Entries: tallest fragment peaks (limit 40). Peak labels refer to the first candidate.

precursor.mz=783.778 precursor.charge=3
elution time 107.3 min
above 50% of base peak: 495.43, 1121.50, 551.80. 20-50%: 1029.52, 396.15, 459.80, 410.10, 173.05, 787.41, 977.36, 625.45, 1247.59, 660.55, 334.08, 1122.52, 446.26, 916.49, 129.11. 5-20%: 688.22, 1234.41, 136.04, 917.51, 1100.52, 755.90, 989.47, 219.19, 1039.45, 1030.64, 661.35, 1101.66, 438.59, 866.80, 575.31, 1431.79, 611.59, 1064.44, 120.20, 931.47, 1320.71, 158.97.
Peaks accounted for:
mz,ion
129.11,y1-H2O
410.10,b7++
446.26,y4
459.80,b8++
495.43,b9++
551.80,b10++
575.31,y5
625.45,b11++
688.22,y6
787.41,y7
916.49,y8
931.47,y17-NH3++ or y17-H2O++
989.47,b9
1029.52,y9
1030.64,y9 isotope
1100.52,y10
1101.66,y10 isotope
1247.59,y11
1320.71,b12
1431.79,y13
Match: INDKNPHVAIFALEVLESIVK
Confidence: 99%
Mods: none | Elemental formula: C108H177N27O31 | Calculated monoisotopic mass: 2348.3104 Da | Share of listed intensity explained: 55% | Backbone bonds with an ion: 11 of 20 | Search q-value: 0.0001 | Order not shown by the fragments: I1-H7, S18-K21

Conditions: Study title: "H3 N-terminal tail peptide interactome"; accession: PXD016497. Source species: Xenopus laevis. Protease: trypsin. Run on Orbitrap Fusion, fragmented with HCD. Fragment masses are of low resolution, good to about 0.5 m/z.